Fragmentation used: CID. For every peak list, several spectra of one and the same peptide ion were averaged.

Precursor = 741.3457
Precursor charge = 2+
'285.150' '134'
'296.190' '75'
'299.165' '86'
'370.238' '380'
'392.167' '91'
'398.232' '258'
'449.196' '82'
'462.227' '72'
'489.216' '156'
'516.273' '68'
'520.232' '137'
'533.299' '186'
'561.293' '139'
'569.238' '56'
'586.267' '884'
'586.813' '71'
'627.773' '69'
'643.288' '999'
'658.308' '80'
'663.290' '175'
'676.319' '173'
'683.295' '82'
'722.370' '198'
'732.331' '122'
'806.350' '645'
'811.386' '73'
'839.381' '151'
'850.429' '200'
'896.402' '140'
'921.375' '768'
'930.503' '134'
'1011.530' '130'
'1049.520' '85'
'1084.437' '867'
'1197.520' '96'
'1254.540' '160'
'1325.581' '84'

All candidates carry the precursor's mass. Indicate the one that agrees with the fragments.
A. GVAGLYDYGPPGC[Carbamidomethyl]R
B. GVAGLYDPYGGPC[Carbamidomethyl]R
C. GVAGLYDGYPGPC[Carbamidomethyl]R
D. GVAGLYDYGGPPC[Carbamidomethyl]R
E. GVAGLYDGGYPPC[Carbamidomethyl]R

Choice A (GVAGLYDYGPPGC[Carbamidomethyl]R).

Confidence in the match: 99%
Identified fragments: y6 at 643.288; y5 at 586.267; y9 at 1084.437; y8 at 921.375; y7 at 806.350; a5 at 370.238; b5 at 398.232; a6 at 533.299; y12^2 at 663.290; b7 at 676.319; y11 at 1254.540; y4 at 489.216; b8 at 839.381; b9 at 896.402; b6 at 561.293; b4 at 285.150; precursor-H2O^2 at 732.331; y10 at 1197.520; y3 at 392.167; y12 at 1325.581; GLYD internal at 449.196; b7-H2O at 658.308; a8 at 811.386; y11^2 at 627.773; y5-NH3 at 569.238